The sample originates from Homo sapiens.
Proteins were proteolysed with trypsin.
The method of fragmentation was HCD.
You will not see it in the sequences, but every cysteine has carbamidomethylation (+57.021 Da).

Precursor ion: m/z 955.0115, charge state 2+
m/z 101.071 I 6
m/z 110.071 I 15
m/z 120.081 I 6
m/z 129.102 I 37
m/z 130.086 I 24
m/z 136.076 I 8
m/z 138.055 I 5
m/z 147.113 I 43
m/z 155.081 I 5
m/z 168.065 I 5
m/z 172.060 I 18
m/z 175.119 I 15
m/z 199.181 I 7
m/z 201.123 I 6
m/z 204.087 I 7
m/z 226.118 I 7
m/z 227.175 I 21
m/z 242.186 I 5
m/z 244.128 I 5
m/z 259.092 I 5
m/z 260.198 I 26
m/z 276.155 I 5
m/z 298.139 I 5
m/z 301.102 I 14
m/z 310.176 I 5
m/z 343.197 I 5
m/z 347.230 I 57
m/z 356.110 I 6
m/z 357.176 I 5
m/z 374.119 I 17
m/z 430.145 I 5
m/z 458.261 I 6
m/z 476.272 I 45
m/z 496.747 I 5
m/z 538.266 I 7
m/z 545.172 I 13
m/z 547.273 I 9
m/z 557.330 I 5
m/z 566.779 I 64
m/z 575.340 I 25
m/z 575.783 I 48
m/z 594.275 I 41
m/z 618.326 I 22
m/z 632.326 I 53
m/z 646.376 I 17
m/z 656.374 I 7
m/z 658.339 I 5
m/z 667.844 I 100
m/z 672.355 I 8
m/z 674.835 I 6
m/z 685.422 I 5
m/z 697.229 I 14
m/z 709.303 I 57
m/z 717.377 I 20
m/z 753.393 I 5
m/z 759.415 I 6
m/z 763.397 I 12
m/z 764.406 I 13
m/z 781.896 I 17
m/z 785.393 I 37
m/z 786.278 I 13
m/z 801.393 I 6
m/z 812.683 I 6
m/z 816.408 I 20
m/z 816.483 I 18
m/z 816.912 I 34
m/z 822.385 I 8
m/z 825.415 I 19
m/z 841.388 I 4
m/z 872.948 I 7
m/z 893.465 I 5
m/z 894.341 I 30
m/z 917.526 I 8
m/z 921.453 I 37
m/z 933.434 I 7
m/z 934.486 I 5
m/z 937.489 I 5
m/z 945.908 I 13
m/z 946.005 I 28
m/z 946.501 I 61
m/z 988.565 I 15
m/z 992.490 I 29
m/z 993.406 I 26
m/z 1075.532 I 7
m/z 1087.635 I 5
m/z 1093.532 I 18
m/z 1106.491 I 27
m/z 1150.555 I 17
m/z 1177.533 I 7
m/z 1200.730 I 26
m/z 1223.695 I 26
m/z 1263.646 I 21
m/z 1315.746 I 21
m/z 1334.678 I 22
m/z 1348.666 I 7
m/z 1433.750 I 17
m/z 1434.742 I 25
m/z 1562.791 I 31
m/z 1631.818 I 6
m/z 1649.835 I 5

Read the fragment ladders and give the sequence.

The precursor ion (m/z 955.0115, charge 2+) has a neutral mass of 1908.008 Da.

y series, C-terminal residue first, counted from water plus a proton (19.018):
y1 147.113: +128.095 = K
y2 260.198: +113.085 = L/I
y3 347.230: +87.032 = S
y4 476.272: +129.042 = E
y5 575.340: +99.068 = V
y6 646.376: +71.036 = A
y8 816.483: +170.107 = possibly A + V, or G + L/I (order not shown)
y9 917.526: +101.043 = T
y10 988.565: +71.039 = A
y11 1087.635: +99.070 = V
y12 1200.730: +113.095 = L/I
y13 1315.746: +115.016 = D
MH+ - last y ion: 593.27 = a gap (residues unknown)

Stepping through the b ions from the N-terminus, beginning from a proton (1.007):
b 594.275: +593.268 = a gap (residues unknown)
b 709.303: +115.028 = D
b 822.385: +113.082 = L/I
b 921.453: +99.068 = V
b 992.490: +71.037 = A
b 1093.532: +101.042 = T
b 1150.555: +57.023 = G
b 1263.646: +113.091 = L/I
b 1334.678: +71.032 = A
b 1433.750: +99.072 = V
b 1562.791: +129.041 = E
b 1649.835: +87.044 = S
What is left from the last b ion to MH+ less water: 241.17 = possibly K + L/I (order not shown)

These singly charged ions give only part of the sequence: <593.268>DLVATGLAVESLK. Each L may be isoleucine.

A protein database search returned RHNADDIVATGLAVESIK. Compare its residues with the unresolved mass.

The gap of 593.268 is RHNAD, calculated 593.267.
Whole peptide: calculated 1908.006 Da, measured 1908.008.

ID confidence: secure
Identified fragments: {"imm. H": 110.071, "y1-H2O": 129.102, "y1-NH3": 130.086, "y1": 147.113, "internal-SI": 201.123, "y2-H2O": 242.186, "y2": 260.198, "b2-H2O": 276.155, "internal-ATGL": 343.197, "y3": 347.230, "y4-H2O": 458.261, "y4": 476.272, "b9^2+": 496.747, "b10-H2O^2+": 538.266, "b10^2+": 547.273, "y5-H2O": 557.330, "b11-H2O^2+": 566.779, "y5": 575.340, "b11^2+": 575.783, "b5": 594.275, "b12^2+": 632.326, "y6": 646.376, "b13^2+": 667.844, "b6": 709.303, "b14^2+": 717.377, "b15^2+": 781.896, "b16-H2O^2+": 816.408, "y8": 816.483, "b16-H2O^2+ M+1": 816.912, "b7": 822.385, "b16^2+": 825.415, "b17-H2O^2+": 872.948, "y9": 917.526, "b8": 921.453, "precursor-H2O^2+": 946.005, "precursor-NH3^2+": 946.501, "y10": 988.565, "b9": 992.490, "b10-H2O": 1075.532, "y11": 1087.635, "b10": 1093.532, "b11": 1150.555, "y12": 1200.730, "b12": 1263.646, "y13": 1315.746, "b13": 1334.678, "b14": 1433.750, "b14 M+1": 1434.742, "b15": 1562.791, "b16-H2O": 1631.818, "b16": 1649.835}